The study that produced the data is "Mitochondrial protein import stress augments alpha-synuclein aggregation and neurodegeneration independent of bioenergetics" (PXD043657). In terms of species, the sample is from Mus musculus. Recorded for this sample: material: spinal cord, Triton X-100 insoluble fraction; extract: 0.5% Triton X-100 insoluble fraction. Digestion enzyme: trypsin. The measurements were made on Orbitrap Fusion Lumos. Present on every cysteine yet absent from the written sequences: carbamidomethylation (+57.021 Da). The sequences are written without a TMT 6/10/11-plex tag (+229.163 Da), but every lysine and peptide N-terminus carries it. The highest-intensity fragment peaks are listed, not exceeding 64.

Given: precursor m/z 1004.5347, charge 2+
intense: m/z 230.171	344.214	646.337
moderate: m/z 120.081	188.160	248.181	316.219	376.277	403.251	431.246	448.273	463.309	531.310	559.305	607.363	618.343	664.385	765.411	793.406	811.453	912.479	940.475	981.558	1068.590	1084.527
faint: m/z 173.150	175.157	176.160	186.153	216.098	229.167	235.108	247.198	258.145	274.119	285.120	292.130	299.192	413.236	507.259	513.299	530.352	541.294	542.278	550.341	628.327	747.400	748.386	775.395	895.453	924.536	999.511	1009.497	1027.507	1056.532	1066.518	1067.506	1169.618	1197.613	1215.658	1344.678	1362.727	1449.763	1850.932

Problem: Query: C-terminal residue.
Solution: That is lysine (K).

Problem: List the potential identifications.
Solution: NSQSFFSGLFGGSSK
Confidence in the match: 0.99
Not ruled out: nothing close

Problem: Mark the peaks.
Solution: y1 +K 376.277, y2 +S 463.309, y3 +S 550.341, y4 +G 607.363, y5 +G 664.385, y6 +F 811.453, y7 +L 924.536, y8 +G 981.558, y9 +S 1068.590, y10 +F 1215.658, y11 +F 1362.727, y12 +S 1449.763, b1 +N 344.214, b2 +S 431.246, b3 +Q 559.305, b4 +S 646.337, b5 +F 793.406, b6 +F 940.475, b7 +S 1027.507, b8 +G 1084.527, b9 +L 1197.613, b10 +F 1344.678, b2-H2O 413.236, b3-H2O 541.294, b3-NH3 542.278, b4-H2O 628.327, b5-H2O 775.395, b7-H2O 1009.497, b8-H2O 1066.518, b8-NH3 1067.506, a1 316.219, a2 403.251, a3 531.310, a4 618.343, a5 765.411, a6 912.479, a7 999.511, a8 1056.532, a9 1169.618, int SQ 216.098, int SF 235.108, int SGL 258.145, int FSG-H2O 274.119, int FSG 292.130, F immonium 120.081, whole tag 230.171

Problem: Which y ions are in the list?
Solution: y1, y2, y3, y4, y5, y6, y7, y8, y9, y10, y11 and y12.

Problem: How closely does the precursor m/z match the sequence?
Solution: Calculated m/z 1004.5306 implies an error of +4.0 ppm.

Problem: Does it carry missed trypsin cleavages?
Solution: The peptide contains none.

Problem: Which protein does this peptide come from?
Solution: Alpha-soluble NSF attachment protein (Napa, Q9DB05), residues 23 to 37.